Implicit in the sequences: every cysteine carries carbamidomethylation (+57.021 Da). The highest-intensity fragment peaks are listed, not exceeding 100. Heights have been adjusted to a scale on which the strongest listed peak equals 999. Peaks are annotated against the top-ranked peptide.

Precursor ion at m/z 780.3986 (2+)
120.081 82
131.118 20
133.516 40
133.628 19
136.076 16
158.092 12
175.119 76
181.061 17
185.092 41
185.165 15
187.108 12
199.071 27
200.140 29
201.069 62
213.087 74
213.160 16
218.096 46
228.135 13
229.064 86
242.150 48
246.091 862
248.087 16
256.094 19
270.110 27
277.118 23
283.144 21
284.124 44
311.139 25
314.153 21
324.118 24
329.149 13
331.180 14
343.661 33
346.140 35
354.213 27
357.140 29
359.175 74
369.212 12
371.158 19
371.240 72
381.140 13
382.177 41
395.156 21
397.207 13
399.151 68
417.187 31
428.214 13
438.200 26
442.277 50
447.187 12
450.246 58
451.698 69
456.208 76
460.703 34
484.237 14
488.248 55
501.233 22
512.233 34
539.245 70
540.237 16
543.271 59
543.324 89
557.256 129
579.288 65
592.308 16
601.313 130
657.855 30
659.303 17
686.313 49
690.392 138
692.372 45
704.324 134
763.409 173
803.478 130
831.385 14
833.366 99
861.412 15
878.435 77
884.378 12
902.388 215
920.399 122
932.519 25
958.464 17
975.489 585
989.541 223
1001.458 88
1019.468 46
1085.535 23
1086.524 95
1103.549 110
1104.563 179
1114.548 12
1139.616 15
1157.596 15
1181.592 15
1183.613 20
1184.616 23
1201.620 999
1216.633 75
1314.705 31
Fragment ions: 175.119 = y(1) +R | 371.240 = y(3) +PV | 442.277 = y(4) +A | 543.324 = y(5) +T | 690.392 = y(6) +F | 803.478 = y(7) +L | 932.519 = y(8) +E | 989.541 = y(9) +G | 1104.563 = y(10) +D | 1201.620 = y(11) +P | 601.313 = y(11)^2 | 1314.705 = y(12) +I | 657.855 = y(12)^2 | 246.091 = b(2) +MN | 359.175 = b(3) +I | 158.092 = y(1)-NH3 | 354.213 = y(3)-NH3 | 1183.613 = y(11)-H2O | 592.308 = y(11)-H2O^2 | 229.064 = b(2)-NH3 | 218.096 = a(2) | 331.180 = a(3) | 185.092 = internal-PD-CO | 200.140 = internal-NI-CO | 213.087 = internal-PD | 228.135 = internal-NI | 270.110 = internal-PDG | 369.212 = internal-TAPV | 399.151 = internal-PDGE | 512.233 = internal-PDGEL | 659.303 = internal-PDGELF | 120.081 = immonium F | 1184.616 = y(11)-H2O M+1
Shortlist:
- MNIPDGELFTAPVR (99%)
Modified residues: none
Chemical formula: C69H110N18O21S
Mass error: +0.8 ppm
Bond coverage: 11 of 13
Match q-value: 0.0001

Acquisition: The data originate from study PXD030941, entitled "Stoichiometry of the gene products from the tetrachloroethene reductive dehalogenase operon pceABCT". The biological source of the sample is Dehalobacter restrictus. Proteins were digested with trypsin. Spectra were acquired by HCD fragmentation; the instrument was Orbitrap Exploris 480.